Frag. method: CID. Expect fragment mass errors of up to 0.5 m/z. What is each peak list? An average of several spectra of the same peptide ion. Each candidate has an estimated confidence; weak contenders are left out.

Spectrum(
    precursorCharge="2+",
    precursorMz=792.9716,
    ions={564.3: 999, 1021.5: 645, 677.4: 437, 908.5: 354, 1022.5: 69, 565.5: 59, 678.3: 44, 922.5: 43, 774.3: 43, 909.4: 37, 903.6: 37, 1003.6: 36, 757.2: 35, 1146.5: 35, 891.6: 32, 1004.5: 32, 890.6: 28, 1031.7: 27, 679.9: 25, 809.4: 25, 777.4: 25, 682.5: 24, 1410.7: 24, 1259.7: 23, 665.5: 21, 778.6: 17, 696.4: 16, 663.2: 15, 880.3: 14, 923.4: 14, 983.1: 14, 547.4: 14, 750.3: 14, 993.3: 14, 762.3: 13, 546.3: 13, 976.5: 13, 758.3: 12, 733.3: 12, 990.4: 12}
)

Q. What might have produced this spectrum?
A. LLVLDQLLLPYER (prob. 99%)

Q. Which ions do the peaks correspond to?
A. 564.3 -> y4; 677.4 -> y5 +L; 903.6 -> y7 +LL; 1031.7 -> y8 +Q; 1146.5 -> y9 +D; 1259.7 -> y10 +L; 679.9 -> y11^2+ +V; 682.5 -> b6; 908.5 -> b8 +LL; 1021.5 -> b9 +L; 1410.7 -> b12 +PYE; 665.5 -> b6-NH3; 777.4 -> b7-H2O; 890.6 -> b8-H2O; 891.6 -> b8-NH3; 1003.6 -> b9-H2O; 678.3 -> y5 M+1; 909.4 -> b8 M+1; 1022.5 -> b9 M+1

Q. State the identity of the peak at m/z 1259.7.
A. It is y10 at m/z 1259.7: the last 10 residues (LDQLLLPYER), charge 1+.

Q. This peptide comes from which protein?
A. Methylthioribose-1-phosphate isomerase (mri1, O60185), residues 13 to 25.

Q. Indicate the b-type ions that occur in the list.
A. b6, b8, b9 and b12.

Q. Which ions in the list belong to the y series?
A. y4, y5, y7, y8, y9, y10 and y11.